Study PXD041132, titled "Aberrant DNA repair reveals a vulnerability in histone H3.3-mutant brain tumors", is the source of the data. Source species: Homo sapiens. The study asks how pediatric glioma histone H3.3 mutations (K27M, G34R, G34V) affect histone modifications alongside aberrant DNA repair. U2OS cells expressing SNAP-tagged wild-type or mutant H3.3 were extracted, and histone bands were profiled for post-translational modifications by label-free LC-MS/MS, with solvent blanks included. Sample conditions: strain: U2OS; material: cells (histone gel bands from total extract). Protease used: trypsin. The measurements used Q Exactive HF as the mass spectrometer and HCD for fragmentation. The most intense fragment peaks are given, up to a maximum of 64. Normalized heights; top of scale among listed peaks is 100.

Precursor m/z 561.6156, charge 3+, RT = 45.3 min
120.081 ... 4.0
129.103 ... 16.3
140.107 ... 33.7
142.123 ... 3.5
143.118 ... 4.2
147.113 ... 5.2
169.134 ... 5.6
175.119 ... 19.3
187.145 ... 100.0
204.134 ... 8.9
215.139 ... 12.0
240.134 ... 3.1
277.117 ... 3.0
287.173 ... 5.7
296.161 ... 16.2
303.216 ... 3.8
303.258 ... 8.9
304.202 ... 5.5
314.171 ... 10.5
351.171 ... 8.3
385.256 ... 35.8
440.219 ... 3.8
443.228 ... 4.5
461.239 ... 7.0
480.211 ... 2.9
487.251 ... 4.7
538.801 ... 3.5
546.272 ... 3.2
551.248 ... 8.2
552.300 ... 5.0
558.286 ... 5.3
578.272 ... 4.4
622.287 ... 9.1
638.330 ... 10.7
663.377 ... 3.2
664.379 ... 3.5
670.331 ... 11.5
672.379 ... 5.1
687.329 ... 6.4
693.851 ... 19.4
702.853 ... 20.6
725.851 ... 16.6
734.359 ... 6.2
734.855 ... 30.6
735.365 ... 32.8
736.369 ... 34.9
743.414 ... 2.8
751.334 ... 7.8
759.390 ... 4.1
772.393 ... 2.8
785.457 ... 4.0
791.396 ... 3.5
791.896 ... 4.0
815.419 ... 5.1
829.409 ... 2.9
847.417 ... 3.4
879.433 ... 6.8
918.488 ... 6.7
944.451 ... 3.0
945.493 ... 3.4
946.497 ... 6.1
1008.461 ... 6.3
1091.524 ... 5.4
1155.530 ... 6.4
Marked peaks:
* 120.081 = imm(F)
* 129.103 = y1-H2O
* 147.113 = y1
* 187.145 = a2
* 204.134 = y2
* 215.139 = b2
* 287.173 = y3-CH4SO
* 351.171 = y3
* 440.219 = y8^2
* 443.228 = EK(prop)F-H2O internal
* 461.239 = EK(prop)F internal
* 480.211 = y4
* 487.251 = y5-CH4SO
* 546.272 = y10-CH4SO^2
* 551.248 = y5
* 558.286 = b9-NH3^2
* 578.272 = y10^2
* 622.287 = y6
* 638.330 = y11-CH4SO^2
* 670.331 = y11^2
* 687.329 = y7-CH4SO
* 702.853 = y12-CH4SO^2
* 725.851 = y12-H2O^2
* 734.855 = y12^2
* 751.334 = y7
* 791.396 = y13^2
* 791.896 = y13^2 M+1
* 879.433 = y8
* 1008.461 = y9
* 1155.530 = y10
Candidate: TIEK(prop)FEKEAAEM(ox)GK, fairly confident, 90%
Precursor mass error: +1.0 ppm
Matched intensity: 52%
Cleavages seen: 13 of 13
Precursor neutral mass: 1681.825 Da
Order not shown by the fragments: none